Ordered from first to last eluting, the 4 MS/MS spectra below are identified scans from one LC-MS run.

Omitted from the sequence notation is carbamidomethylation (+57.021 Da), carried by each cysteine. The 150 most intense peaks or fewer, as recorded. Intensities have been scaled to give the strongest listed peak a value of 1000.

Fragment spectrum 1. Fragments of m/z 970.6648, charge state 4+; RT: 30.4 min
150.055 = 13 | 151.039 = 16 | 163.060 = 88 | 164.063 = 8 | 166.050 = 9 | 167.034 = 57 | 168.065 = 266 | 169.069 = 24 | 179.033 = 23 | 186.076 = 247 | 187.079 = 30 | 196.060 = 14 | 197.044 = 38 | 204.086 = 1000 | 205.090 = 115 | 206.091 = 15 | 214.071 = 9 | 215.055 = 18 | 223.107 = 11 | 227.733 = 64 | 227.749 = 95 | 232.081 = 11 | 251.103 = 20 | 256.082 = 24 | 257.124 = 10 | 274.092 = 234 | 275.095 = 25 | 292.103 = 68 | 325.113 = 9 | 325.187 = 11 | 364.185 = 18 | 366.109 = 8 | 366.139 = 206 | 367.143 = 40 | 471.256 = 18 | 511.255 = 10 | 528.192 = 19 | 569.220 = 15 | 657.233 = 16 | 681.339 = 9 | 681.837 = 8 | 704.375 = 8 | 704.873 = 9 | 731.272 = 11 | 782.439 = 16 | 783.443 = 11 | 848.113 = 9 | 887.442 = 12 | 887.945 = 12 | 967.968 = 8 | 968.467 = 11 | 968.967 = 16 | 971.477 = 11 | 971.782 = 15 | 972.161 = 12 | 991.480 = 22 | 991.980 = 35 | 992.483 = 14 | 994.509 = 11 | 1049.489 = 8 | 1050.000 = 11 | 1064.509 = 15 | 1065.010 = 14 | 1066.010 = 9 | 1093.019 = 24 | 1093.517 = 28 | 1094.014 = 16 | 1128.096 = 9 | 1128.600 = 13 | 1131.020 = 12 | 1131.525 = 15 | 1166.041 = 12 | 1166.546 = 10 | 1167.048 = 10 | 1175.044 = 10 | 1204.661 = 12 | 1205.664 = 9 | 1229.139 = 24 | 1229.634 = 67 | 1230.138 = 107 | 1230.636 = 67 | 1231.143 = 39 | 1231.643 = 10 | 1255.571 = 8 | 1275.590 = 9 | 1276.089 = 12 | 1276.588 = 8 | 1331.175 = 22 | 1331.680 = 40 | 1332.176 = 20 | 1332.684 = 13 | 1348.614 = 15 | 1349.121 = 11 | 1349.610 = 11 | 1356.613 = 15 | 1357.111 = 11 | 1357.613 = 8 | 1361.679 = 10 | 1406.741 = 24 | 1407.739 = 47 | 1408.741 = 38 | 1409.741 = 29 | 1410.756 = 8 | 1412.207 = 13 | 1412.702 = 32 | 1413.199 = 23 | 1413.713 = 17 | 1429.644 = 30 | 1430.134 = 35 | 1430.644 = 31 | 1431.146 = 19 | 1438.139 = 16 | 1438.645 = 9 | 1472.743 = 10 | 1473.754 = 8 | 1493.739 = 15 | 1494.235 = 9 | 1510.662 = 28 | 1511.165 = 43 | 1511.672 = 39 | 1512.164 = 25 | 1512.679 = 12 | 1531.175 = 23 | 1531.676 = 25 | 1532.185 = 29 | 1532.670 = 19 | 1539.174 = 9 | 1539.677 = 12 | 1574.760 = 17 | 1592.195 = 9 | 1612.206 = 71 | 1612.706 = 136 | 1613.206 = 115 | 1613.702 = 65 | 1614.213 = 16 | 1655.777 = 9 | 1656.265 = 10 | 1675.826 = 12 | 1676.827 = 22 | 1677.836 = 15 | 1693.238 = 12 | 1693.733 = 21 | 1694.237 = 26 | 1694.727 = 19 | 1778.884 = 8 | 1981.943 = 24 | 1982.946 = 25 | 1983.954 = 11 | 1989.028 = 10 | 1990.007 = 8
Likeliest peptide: SYIFIYDGNKN(+2100.76)STTR
Confidence in the match: fairly high, 90%
Marked peaks: 251.103 b2, 364.185 b3, 511.255 b4, 223.107 a2, 168.065 ox HexNAc-2H2O, 186.076 ox HexNAc-H2O, 204.086 ox HexNAc, 274.092 ox NeuAc-H2O, 292.103 ox NeuAc, 366.139 ox HexHexNAc, 528.192 ox Hex2HexNAc, 657.233 ox HexHexNAcNeuAc, 991.480 Y1²⁺, 1064.509 Y1+Fuc²⁺, 1093.019 Y2²⁺, 1166.041 Y2+Fuc²⁺, 1981.943 Y1, 169.069 ox HexNAc-2H2O iso1, 187.079 ox HexNAc-H2O iso1, 205.090 ox HexNAc iso1, 206.091 ox HexNAc iso2, 275.095 ox NeuAc-H2O iso1, 367.143 ox HexHexNAc iso1, 991.980 Y1²⁺ iso1, 992.483 Y1²⁺ iso2, 1065.010 Y1+Fuc²⁺ iso1, 1093.517 Y2²⁺ iso1, 1094.014 Y2²⁺ iso2, 1166.546 Y2+Fuc²⁺ iso1, 1167.048 Y2+Fuc²⁺ iso2, 1982.946 Y1 iso1, 1983.954 Y1 iso2

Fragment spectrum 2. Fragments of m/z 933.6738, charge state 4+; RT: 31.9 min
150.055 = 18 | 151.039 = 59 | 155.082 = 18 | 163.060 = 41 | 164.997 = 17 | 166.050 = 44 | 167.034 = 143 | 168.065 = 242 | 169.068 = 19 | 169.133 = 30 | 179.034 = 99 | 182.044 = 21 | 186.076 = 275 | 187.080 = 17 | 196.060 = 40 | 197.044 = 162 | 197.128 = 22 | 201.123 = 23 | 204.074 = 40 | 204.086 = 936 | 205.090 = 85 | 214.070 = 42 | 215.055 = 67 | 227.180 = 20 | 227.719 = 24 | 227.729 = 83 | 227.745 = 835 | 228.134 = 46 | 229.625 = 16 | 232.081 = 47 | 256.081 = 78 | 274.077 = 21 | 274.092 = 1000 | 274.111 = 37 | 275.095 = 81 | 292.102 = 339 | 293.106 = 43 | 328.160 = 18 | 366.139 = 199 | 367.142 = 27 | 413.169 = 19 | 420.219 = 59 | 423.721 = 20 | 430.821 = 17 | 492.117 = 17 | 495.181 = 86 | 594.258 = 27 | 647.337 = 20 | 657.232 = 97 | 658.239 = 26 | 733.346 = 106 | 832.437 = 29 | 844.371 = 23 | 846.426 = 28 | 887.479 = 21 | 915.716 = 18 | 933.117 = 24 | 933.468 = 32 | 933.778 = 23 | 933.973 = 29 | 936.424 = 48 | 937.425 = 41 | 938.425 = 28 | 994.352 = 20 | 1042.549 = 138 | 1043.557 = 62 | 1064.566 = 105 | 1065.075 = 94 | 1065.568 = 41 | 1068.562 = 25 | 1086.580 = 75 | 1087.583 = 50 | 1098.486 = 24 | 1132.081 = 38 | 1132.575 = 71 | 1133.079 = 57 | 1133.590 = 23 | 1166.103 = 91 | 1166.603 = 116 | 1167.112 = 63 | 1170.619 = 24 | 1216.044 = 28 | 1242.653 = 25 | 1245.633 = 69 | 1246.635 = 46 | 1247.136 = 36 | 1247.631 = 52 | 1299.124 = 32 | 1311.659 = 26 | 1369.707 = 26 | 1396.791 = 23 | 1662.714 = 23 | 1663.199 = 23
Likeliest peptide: TVLTGTSVQAQPVLPTDSASR + O-linked sugar of composition HexNAc2Hex2NeuAc3 (+1603.551 Da) (site open)
Confidence in the match: fairly high, 90%
Marked peaks: 420.219 y4, 733.346 y7, 846.426 y8, 423.721 y8²⁺, 1042.549 y10, 1170.619 y11, 1369.707 y13, 201.123 b2, 887.479 b9, 1086.580 b11, 1068.562 b11-H2O, 168.065 ox HexNAc-2H2O, 186.076 ox HexNAc-H2O, 204.086 ox HexNAc, 274.092 ox NeuAc-H2O, 292.102 ox NeuAc, 366.139 ox HexHexNAc, 657.232 ox HexHexNAcNeuAc, 1064.566 Y0²⁺, 1166.103 Y1²⁺, 169.133 internal PV-CO, 197.128 internal PV, 228.134 internal VQ, 328.160 internal QAQ, 169.068 ox HexNAc-2H2O iso1, 187.080 ox HexNAc-H2O iso1, 205.090 ox HexNAc iso1, 275.095 ox NeuAc-H2O iso1, 293.106 ox NeuAc iso1, 367.142 ox HexHexNAc iso1, 658.239 ox HexHexNAcNeuAc iso1, 1043.557 y10 iso1, 1065.075 Y0²⁺ iso1, 1065.568 Y0²⁺ iso2, 1087.583 b11 iso1, 1166.603 Y1²⁺ iso1, 1167.112 Y1²⁺ iso2

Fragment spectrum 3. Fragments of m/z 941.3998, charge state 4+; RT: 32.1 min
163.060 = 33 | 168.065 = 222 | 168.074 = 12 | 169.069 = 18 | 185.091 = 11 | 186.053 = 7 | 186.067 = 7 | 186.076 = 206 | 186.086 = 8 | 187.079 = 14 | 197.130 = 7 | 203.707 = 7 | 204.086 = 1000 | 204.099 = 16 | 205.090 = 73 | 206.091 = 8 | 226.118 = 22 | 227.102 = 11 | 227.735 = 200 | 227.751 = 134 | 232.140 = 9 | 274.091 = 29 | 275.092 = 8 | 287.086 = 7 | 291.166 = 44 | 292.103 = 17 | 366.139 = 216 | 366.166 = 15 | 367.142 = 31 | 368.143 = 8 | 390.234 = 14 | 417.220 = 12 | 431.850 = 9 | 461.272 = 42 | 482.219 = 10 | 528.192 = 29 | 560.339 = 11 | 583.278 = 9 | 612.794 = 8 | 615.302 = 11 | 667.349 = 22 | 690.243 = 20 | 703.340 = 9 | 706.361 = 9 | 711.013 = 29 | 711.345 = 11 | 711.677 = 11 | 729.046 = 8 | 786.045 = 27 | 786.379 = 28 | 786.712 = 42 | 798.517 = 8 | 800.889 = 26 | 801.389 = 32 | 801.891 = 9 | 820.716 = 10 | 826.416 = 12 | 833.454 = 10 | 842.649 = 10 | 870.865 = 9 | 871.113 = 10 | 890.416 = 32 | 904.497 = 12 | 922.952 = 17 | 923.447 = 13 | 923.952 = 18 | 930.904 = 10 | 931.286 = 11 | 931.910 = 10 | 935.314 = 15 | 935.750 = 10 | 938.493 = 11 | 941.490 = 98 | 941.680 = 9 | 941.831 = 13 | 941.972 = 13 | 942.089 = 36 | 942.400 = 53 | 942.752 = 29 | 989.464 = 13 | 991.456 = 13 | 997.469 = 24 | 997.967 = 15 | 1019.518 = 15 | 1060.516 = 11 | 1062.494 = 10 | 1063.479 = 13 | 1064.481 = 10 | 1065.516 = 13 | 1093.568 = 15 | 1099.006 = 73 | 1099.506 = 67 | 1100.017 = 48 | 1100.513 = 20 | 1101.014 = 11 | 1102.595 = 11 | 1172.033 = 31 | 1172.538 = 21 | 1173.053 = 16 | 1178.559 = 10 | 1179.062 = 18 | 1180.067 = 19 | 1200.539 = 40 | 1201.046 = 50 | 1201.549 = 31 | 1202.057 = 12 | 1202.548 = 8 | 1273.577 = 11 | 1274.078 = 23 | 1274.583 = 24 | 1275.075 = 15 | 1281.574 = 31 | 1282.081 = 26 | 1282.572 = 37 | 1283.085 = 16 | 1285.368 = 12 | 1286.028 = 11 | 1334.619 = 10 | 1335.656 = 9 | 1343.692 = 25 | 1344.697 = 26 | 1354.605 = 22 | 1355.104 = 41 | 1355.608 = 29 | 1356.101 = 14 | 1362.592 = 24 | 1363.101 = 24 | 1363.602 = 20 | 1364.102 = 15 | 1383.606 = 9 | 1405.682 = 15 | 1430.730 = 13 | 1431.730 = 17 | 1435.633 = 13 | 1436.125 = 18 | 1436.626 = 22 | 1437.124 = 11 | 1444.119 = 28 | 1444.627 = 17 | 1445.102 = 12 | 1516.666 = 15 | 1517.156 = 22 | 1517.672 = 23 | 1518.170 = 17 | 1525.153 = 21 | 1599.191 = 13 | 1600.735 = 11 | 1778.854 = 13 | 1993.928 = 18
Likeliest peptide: TNSTCSPNLDACLVAVSGK with an N-glycan of about 1769 Da, composition not settled
Confidence in the match: fairly high, 90%
Marked peaks: 291.166 y3, 390.234 y4, 461.272 y5, 560.339 y6, 904.497 y9, 1019.518 y10, 1343.692 y13, 1430.730 y14, 1778.854 y17, 168.065 ox HexNAc-2H2O, 186.076 ox HexNAc-H2O, 204.086 ox HexNAc, 366.139 ox HexHexNAc, 528.192 ox Hex2HexNAc, 997.469 Y0²⁺, 1099.006 Y1²⁺, 1172.033 Y1+Fuc²⁺, 1200.539 Y2²⁺, 1273.577 Y2+Fuc²⁺, 1281.574 Y3²⁺, 1362.592 Y4²⁺, 1993.928 Y0, 185.091 internal SP, 169.069 ox HexNAc-2H2O iso1, 187.079 ox HexNAc-H2O iso1, 205.090 ox HexNAc iso1, 206.091 ox HexNAc iso2, 367.142 ox HexHexNAc iso1, 368.143 ox HexHexNAc iso2, 997.967 Y0²⁺ iso1, 1099.506 Y1²⁺ iso1, 1100.017 Y1²⁺ iso2, 1100.513 Y1²⁺ iso3, 1172.538 Y1+Fuc²⁺ iso1, 1201.046 Y2²⁺ iso1, 1201.549 Y2²⁺ iso2, 1202.057 Y2²⁺ iso3, 1274.078 Y2+Fuc²⁺ iso1, 1274.583 Y2+Fuc²⁺ iso2, 1275.075 Y2+Fuc²⁺ iso3, 1282.081 Y3²⁺ iso1, 1282.572 Y3²⁺ iso2, 1283.085 Y3²⁺ iso3, 1344.697 y13 iso1, 1363.101 Y4²⁺ iso1, 1363.602 Y4²⁺ iso2, 1364.102 Y4²⁺ iso3, 1431.730 y14 iso1

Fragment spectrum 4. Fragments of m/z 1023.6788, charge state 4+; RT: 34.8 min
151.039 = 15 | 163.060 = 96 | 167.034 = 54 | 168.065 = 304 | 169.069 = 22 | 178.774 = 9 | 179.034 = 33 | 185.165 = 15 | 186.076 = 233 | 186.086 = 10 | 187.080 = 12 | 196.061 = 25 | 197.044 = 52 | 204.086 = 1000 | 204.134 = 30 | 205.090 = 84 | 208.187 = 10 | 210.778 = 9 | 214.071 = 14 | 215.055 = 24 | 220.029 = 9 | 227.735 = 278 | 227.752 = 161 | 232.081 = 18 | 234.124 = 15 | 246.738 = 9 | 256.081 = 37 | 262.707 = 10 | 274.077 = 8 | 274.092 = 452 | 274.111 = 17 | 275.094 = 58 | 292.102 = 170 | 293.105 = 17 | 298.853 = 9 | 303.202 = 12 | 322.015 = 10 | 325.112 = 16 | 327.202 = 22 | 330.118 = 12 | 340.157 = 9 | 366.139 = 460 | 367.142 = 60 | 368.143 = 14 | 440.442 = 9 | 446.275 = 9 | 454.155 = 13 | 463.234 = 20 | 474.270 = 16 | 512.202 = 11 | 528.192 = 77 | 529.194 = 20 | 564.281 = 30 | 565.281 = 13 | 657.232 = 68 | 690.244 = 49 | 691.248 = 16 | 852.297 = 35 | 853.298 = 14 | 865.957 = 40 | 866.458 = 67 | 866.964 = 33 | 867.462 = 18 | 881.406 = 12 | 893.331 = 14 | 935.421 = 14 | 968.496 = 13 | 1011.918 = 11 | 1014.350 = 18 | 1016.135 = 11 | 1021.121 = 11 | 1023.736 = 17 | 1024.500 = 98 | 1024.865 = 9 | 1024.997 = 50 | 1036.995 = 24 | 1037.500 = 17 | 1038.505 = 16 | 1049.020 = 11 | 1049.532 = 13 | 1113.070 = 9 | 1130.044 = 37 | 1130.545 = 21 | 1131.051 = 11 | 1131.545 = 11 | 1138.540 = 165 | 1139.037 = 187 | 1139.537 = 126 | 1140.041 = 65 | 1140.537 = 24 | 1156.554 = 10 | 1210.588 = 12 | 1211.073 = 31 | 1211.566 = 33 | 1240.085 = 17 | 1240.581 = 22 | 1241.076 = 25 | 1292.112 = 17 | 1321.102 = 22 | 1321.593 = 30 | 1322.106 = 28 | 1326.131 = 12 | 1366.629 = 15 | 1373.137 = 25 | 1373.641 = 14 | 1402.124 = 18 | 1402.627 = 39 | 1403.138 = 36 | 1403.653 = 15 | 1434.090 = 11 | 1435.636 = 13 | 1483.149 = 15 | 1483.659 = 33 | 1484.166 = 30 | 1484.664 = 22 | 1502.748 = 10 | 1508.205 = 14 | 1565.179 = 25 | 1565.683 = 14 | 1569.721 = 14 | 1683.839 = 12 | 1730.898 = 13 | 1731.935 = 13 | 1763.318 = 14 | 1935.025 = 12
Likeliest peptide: VINFYAGANQSMNVTCVGK, carrying an N-glycan of composition HexNAc3Hex6Fuc1NeuAc1 (+2018.708 Da) at an undetermined site
Confidence in the match: fairly high, 90%
Marked peaks: 204.134 y2, 303.202 y3, 463.234 y4, 564.281 y5, 327.202 b3, 474.270 b4, 185.165 a2, 446.275 a4, 168.065 ox HexNAc-2H2O, 186.076 ox HexNAc-H2O, 204.086 ox HexNAc, 274.092 ox NeuAc-H2O, 292.102 ox NeuAc, 366.139 ox HexHexNAc, 528.192 ox Hex2HexNAc, 657.232 ox HexHexNAcNeuAc, 1036.995 Y0²⁺, 1138.540 Y1²⁺, 1240.085 Y2²⁺, 1321.102 Y3²⁺, 1402.124 Y4²⁺, 1483.149 Y5²⁺, 186.086 internal AN, 169.069 ox HexNAc-2H2O iso1, 187.080 ox HexNAc-H2O iso1, 205.090 ox HexNAc iso1, 275.094 ox NeuAc-H2O iso1, 293.105 ox NeuAc iso1, 367.142 ox HexHexNAc iso1, 368.143 ox HexHexNAc iso2, 529.194 ox Hex2HexNAc iso1, 565.281 y5 iso1, 1037.500 Y0²⁺ iso1, 1139.037 Y1²⁺ iso1, 1139.537 Y1²⁺ iso2, 1140.041 Y1²⁺ iso3, 1240.581 Y2²⁺ iso1, 1241.076 Y2²⁺ iso2, 1321.593 Y3²⁺ iso1, 1402.627 Y4²⁺ iso1, 1403.138 Y4²⁺ iso2, 1483.659 Y5²⁺ iso1, 1484.166 Y5²⁺ iso2, 1484.664 Y5²⁺ iso3

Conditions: Proteolysis: trypsin. The fragments were produced by HCD.